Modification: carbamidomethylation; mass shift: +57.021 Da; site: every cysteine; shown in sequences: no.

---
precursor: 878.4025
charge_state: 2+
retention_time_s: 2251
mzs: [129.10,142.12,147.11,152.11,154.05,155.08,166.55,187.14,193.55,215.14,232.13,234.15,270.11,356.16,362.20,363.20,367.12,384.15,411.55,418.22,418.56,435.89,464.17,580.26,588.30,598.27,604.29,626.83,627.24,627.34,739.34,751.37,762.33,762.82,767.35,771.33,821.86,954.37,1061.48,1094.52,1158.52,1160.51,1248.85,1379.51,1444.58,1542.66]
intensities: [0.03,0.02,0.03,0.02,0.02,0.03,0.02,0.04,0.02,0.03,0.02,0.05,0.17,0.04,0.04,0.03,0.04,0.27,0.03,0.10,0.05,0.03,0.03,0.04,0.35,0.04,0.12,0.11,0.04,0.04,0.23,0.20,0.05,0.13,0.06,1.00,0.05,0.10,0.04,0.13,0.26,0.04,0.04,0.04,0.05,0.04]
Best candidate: LTPGDNPYM(+15.99)YPEQSK
ID confidence: firm, 99%
Could also be: none in contention
Mods: oxidation on M9
Chemical formula: C77H114N18O27S
Calculated monoisotopic mass: 1754.7822 Da
Error: +4.7 ppm
Intensity explained: 73%
Cleavages seen: 9 of 14
Order not shown by the fragments: P3-N6, Y8-M9, P11-E12
Annotation: 147.11 (y1) | 234.15 (y2) | 362.20 (y3) | 588.30 (y5) | 751.37 (y6) | 1061.48 (y8) | 1158.52 (y9) | 771.33 (y13²⁺) | 821.86 (y14²⁺) | 215.14 (b2) | 598.27 (b6) | 129.10 (y1-H2O) | 1094.52 (y9-CH4SO) | 739.34 (y13-CH4SO²⁺) | 762.33 (y13-H2O²⁺) | 762.82 (y13-NH3²⁺) | 187.14 (a2) | 155.08 (int(PG)) | 270.11 (int(PGD)) | 384.15 (int(PGDN))

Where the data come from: Taxonomy: Homo sapiens. The proteins underwent trypsin digestion. Fragmentation mode: HCD.